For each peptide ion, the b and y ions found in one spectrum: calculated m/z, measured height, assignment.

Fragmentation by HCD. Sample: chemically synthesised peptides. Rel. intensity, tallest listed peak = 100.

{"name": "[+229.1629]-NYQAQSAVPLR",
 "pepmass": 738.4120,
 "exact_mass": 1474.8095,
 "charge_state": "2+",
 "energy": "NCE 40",
 "peak_list": [[175.119, 100, "y1"], [344.213, 82, "b1"], [385.256, 59, "y3"], [635.335, 49, "b3"], [507.276, 31, "b2"], [706.372, 30, "b4"], [992.500, 20, "b7"], [921.463, 19, "b6"], [834.431, 16, "b5"], [841.489, 15, "y8"], [484.324, 10, "y4"], [642.393, 10, "y6"], [969.548, 10, "y9"], [1132.611, 9, "y10"], [555.361, 8, "y5"], [770.452, 7, "y7"], [1091.568, 7, "b8"], [288.203, 5, "y2"]]}

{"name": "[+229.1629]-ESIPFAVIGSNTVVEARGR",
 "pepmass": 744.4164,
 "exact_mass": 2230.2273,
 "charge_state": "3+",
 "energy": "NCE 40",
 "peak_list": [[559.329, 100, "b3"], [874.487, 61, "b6"], [446.245, 44, "b2"], [803.450, 40, "b5"], [973.556, 25, "b7"], [359.213, 19, "b1"], [175.119, 18, "y1"], [836.960, 15, "y16^2"], [1145.602, 15, "y11"], [230.143, 13, "y4^2"], [459.279, 9, "y4"], [687.390, 9, "y6"], [232.140, 8, "y2"], [573.305, 8, "y11^2"], [1258.686, 8, "y12"], [629.847, 7, "y12^2"], [786.458, 7, "y7"], [1088.581, 6, "y10"], [656.382, 5, "b4"], [887.506, 5, "y8"], [1001.549, 4, "y9"], [344.198, 3, "y6^2"], [388.242, 3, "y3"], [393.733, 3, "y7^2"], [444.257, 3, "y8^2"], [544.794, 3, "y10^2"], [588.321, 3, "y5"], [679.381, 3, "y13^2"], [788.434, 3, "y15^2"], [714.900, 2, "y14^2"], [1029.065, 2, "b18^2"], [1428.792, 2, "y14"], [501.278, 1, "y9^2"]]}

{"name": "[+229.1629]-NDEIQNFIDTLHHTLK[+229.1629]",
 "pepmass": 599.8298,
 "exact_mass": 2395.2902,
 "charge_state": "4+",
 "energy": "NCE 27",
 "peak_list": [[653.888, 100, "y9^2"], [597.346, 77, "y8^2"], [784.443, 76, "y11^2"], [588.283, 71, "b3"], [701.367, 57, "b4"], [727.422, 44, "y10^2"], [829.425, 23, "b5"], [943.468, 21, "b6"], [539.832, 13, "y7^2"], [848.473, 13, "y12^2"], [432.766, 8, "y5^2"], [523.298, 7, "y11^3"], [459.240, 6, "b2"], [485.284, 6, "y10^3"], [565.984, 6, "y12^3"], [590.407, 6, "y3"], [376.276, 5, "y1"], [436.261, 5, "y9^3"], [1090.537, 5, "b7"], [364.237, 3, "y4^2"], [489.308, 3, "y6^2"], [489.360, 3, "y2"], [864.525, 3, "y5"], [398.566, 1, "y8^3"], [603.679, 1, "y13^3"]]}

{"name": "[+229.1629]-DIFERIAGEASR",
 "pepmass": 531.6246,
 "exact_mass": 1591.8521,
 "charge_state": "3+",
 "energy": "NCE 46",
 "peak_list": [[345.197, 100, "b1"], [175.119, 92, "y1"], [458.281, 86, "b2"], [590.289, 73, "y6"], [605.350, 56, "b3"], [333.188, 47, "y3"], [519.252, 46, "y5"], [703.373, 36, "y7"], [734.392, 27, "b4"], [624.838, 24, "y11^2"], [445.750, 22, "b5^2"], [630.843, 21, "b9^2"], [566.322, 17, "b8^2"], [430.241, 11, "y8^2"], [262.151, 10, "y2"], [462.231, 9, "y4"], [709.878, 7, "b11^2"], [568.296, 5, "y10^2"], [666.361, 5, "b10^2"], [502.292, 4, "b6^2"], [537.811, 4, "b7^2"], [890.493, 2, "b5"]]}

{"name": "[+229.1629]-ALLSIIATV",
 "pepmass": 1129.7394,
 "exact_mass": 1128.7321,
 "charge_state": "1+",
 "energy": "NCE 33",
 "peak_list": [[614.407, 100, "b4"], [727.492, 80, "b5"], [840.576, 61, "b6"], [527.375, 55, "b3"], [1012.660, 55, "b8"], [414.291, 49, "b2"], [911.613, 43, "b7"], [301.207, 22, "b1"]]}

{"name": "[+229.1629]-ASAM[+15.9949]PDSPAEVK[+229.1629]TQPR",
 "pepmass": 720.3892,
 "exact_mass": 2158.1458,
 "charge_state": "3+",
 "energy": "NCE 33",
 "peak_list": [[671.388, 100, "y10^2"], [459.276, 12, "b3"], [479.306, 12, "y6^2"], [606.312, 12, "b4"], [627.872, 12, "y9^2"], [777.428, 12, "y12^2"], [818.392, 12, "b6"], [272.172, 6, "y2"], [301.207, 6, "b1"]]}

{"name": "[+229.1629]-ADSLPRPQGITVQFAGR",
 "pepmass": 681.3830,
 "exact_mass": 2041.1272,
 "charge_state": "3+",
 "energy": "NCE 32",
 "peak_list": [[813.957, 100, "y15^2"], [416.234, 62, "b2"], [796.952, 56, "b13^2"], [616.350, 50, "b4"], [435.256, 44, "b6^2"], [175.119, 38, "y1"], [1173.637, 38, "y11"], [871.471, 25, "y16^2"], [934.515, 25, "b16^2"], [503.266, 19, "b3"], [677.373, 19, "y6"], [683.388, 19, "b11^2"], [713.899, 19, "y13^2"], [732.922, 19, "b12^2"], [778.421, 19, "y7"], [870.486, 19, "b14^2"], [906.004, 19, "b15^2"], [948.526, 19, "y9"], [301.207, 12, "b1"], [578.305, 12, "y5"], [587.322, 12, "y11^2"], [576.322, 6, "b9^2"], [632.864, 6, "b10^2"], [891.505, 6, "y8"], [1076.585, 6, "y10"]]}

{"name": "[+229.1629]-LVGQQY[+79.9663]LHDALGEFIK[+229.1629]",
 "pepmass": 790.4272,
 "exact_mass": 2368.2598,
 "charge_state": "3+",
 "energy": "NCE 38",
 "peak_list": [[682.334, 100, "b9^2"], [822.492, 56, "y5"], [376.276, 49, "y1"], [717.853, 40, "b10^2"], [755.461, 29, "b5"], [636.428, 27, "y3"], [489.360, 25, "y2"], [998.491, 25, "b6"], [935.576, 22, "y6"], [1111.575, 22, "b7"], [343.254, 20, "b1"], [624.821, 20, "b8^2"], [1006.613, 20, "y7"], [442.323, 19, "b2"], [627.403, 19, "b4"], [1121.640, 18, "y8"], [765.471, 12, "y4"], [629.853, 10, "y9^2"], [499.344, 8, "b3"], [774.395, 7, "b11^2"], [867.427, 6, "b13^2"], [802.905, 5, "b12^2"], [1258.699, 5, "y9"], [940.961, 2, "b14^2"], [964.479, 2, "y14^2"], [997.503, 1, "b15^2"], [1248.634, 1, "b8"], [1363.661, 1, "b9"]]}

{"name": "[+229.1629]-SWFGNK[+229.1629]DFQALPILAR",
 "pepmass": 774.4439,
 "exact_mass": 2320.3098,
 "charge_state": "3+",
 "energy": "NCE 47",
 "peak_list": [[175.119, 100, "y1"], [317.202, 86, "b1"], [647.353, 55, "b7^2"], [503.282, 32, "b2"], [569.377, 32, "y5"], [784.917, 21, "b9^2"], [1028.625, 18, "y9"], [246.156, 15, "y2"], [707.371, 15, "b4"], [650.350, 13, "b3"], [359.240, 12, "y3"], [720.887, 11, "b8^2"], [820.435, 10, "b10^2"], [821.414, 10, "b5"], [753.498, 9, "y7"], [682.461, 8, "y6"], [472.324, 4, "y4"], [589.840, 4, "b6^2"], [881.557, 4, "y8"], [1143.652, 3, "y10"]]}